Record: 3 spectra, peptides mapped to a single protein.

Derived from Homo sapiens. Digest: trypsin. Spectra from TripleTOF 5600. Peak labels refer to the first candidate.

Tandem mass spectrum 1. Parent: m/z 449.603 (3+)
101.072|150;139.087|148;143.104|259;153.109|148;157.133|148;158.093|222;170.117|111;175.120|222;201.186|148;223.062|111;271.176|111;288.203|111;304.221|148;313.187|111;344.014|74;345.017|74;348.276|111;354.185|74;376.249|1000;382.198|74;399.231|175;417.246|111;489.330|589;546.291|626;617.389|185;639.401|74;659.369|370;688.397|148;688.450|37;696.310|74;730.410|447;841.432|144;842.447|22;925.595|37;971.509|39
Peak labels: 175.120 [y1], 288.203 [y2], 417.246 [y3], 546.291 [y4], 659.369 [y5], 730.410 [y6], 376.249 [b1], 489.330 [b2], 617.389 [b3], 158.093 [y1-NH3], 271.176 [y2-NH3], 399.231 [y3-H2O], 841.432 [y7-NH3], 313.187 [internal LQA], 101.072 [Imm-Q]
Possible peptides:
1) (itraq8)-ALQALEELR, probability 99%

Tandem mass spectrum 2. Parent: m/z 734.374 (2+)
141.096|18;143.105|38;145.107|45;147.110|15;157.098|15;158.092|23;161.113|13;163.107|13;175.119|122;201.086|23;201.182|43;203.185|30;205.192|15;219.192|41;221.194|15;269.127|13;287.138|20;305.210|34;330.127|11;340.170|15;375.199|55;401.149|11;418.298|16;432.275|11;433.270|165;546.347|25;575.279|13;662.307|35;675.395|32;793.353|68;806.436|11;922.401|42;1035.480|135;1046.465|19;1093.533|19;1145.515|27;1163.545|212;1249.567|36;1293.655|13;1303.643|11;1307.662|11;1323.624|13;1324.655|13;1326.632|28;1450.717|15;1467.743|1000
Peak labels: 175.119 [y1], 375.199 [y3], 575.279 [y5], 662.307 [y6], 793.353 [y7], 922.401 [y8], 1035.480 [y9], 433.270 [b1], 546.347 [b2], 675.395 [b3], 806.436 [b4], 1093.533 [b7], 1293.655 [b9], 158.092 [y1-NH3], 287.138 [y2-NH3], 1467.743 [prec], 330.127 [internal EAE], 305.210 [cleaved tag]
Possible peptides:
1) (itraq8)-QLEMSAEAER, probability 99%

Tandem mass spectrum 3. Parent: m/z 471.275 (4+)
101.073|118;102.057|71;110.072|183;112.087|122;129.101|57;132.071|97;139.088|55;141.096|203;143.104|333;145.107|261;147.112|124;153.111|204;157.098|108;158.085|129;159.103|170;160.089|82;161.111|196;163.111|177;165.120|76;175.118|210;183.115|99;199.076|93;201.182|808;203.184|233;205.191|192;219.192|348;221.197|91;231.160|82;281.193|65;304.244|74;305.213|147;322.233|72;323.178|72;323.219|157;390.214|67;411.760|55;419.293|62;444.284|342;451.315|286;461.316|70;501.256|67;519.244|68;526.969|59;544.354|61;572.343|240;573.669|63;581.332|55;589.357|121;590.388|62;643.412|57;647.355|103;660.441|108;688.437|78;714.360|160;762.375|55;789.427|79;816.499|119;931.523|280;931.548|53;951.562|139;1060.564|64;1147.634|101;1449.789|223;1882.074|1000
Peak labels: 451.315 [y1], 411.760 [y4^2], 951.562 [y5], 647.355 [y8^2], 461.316 [b1], 231.160 [b1^2], 688.437 [b3], 816.499 [b4], 931.523 [b5], 1060.564 [b6], 590.388 [y2-NH3], 572.343 [b2-NH3], 660.441 [a3], 1882.074 [prec], 112.087 [Imm-R-NH3], 305.213 [cleaved tag]
Possible peptides:
1) (itraq8)-RQVQDESQRK(itraq8), probability 99%

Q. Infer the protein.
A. Plectin (PLEC, Q15149).